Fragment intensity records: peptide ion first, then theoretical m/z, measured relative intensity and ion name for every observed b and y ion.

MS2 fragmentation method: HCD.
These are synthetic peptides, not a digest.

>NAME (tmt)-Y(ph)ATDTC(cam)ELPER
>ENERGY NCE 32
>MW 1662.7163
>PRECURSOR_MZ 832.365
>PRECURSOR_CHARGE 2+
Ion m/z,Abund,Annotation
175.119,69,y1
401.214,65,y3
473.200,31,b1
514.298,68,y4
544.237,13,b2
643.341,8,y5
645.285,8,b3
760.312,100,b4
803.372,8,y6
861.359,13,b5
904.419,97,y7
1019.446,7,y8
1021.390,7,b6
1120.494,9,y9
1150.432,52,b7
1191.531,18,y10
1263.517,50,b8
1489.612,15,b10
END

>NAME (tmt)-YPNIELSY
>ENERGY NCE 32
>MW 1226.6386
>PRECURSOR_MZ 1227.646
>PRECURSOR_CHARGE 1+
Ion m/z,Abund,Annotation
269.113,2,y2
393.234,100,b1
490.286,5,b2
604.329,39,b3
717.413,30,b4
835.420,20,y7
846.456,87,b5
959.540,37,b6
1046.572,19,b7
END

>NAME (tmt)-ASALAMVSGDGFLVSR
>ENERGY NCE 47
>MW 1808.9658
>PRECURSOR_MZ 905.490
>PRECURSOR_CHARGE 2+
Ion m/z,Abund,Annotation
175.119,58,y1
262.151,18,y2
301.207,60,b1
361.219,10,y3
388.239,88,b2
459.276,95,b3
474.303,5,y4
572.361,78,b4
621.372,4,y5
643.398,100,b5
678.393,72,y6
774.438,50,b6
850.442,2,y8
873.507,12,b7
937.474,5,y9
1132.587,4,b10
1167.583,2,y11
1189.608,4,b11
END

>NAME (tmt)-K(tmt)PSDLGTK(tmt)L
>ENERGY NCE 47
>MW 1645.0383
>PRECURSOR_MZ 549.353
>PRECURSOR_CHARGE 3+
Ion m/z,Abund,Annotation
132.102,2,y1
294.218,22,b1^2+
342.744,3,b2^2+
386.260,10,b3^2+
443.774,100,b4^2+
489.360,23,y2
500.316,5,b5^2+
528.826,11,b6^2+
579.350,3,b7^2+
587.428,40,b1
590.407,12,y3
647.429,35,y4
760.513,22,y5
875.540,4,y6
886.540,17,b4
962.572,6,y7
999.624,2,b5
1056.645,2,b6
1059.625,21,y8
END